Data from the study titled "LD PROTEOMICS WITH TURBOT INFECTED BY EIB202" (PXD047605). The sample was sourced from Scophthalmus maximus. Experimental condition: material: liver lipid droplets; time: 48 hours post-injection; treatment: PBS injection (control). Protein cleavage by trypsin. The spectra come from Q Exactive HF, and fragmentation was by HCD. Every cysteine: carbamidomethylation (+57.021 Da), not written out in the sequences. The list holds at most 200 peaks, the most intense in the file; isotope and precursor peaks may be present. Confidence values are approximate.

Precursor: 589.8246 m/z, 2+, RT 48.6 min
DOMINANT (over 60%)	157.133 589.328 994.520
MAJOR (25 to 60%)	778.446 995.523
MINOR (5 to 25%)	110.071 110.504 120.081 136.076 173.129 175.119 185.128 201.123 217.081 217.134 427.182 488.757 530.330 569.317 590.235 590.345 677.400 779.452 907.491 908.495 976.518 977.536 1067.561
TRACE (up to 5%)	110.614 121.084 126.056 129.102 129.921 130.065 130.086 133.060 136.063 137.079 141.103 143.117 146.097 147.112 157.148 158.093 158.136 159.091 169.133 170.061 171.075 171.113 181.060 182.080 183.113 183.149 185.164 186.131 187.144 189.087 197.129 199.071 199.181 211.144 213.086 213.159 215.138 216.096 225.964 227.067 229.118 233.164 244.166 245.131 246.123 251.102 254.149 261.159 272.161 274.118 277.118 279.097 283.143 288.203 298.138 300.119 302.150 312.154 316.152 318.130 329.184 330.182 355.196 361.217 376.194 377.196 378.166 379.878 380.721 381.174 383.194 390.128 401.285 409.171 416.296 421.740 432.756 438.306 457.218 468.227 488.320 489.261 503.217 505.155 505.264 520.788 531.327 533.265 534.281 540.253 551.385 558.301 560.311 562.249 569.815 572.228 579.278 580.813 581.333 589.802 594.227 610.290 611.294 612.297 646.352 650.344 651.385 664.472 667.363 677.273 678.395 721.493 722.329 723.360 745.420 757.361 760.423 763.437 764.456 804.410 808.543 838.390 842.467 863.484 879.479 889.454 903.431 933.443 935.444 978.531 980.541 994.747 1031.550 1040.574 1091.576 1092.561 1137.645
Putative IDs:
- AISETFEILR (confidence 99%)
Mods: none | Intensity explained: 52%
Ions assigned: imm F at 120.081, imm F 13C at 121.084, a2 at 157.133, y1-17 at 158.093, a2 13C at 158.136, int IS-28 at 173.129, y1 at 175.119, int IS-18 at 183.113, b2 at 185.128, b2 13C at 186.131, int SE-28 at 189.087, int SE-18 at 199.071, int IS at 201.123, int SE at 217.081, a3 at 244.166, b3-18 at 254.149, b3 at 272.161, int FE at 277.118, y2 at 288.203, int SET-18 at 300.119, int SET at 318.130, int ETF at 378.166, y6-18(2+) at 380.721, b4-18 at 383.194, y3 at 401.285, y8-18(2+) at 488.757, y8-18(2+) 13C at 489.261, y4 at 530.330, p-18(2+) at 580.813, y5 at 677.400, y6 at 778.446, y6 13C at 779.452, y7 at 907.491, y7 13C at 908.495, y8-18 at 976.518, y8 at 994.520, y8 13C at 995.523
Probably mixed in: KPVILLGSQATLPPTPVDDIRK (4+, m/z 590.35): y1 at 147.112, y3 at 416.296, b4 at 438.306, y4 at 531.327, y5 at 646.352, b6 at 664.472, b7 at 721.493, y6 at 745.420, y7 at 842.467, y9 at 1040.574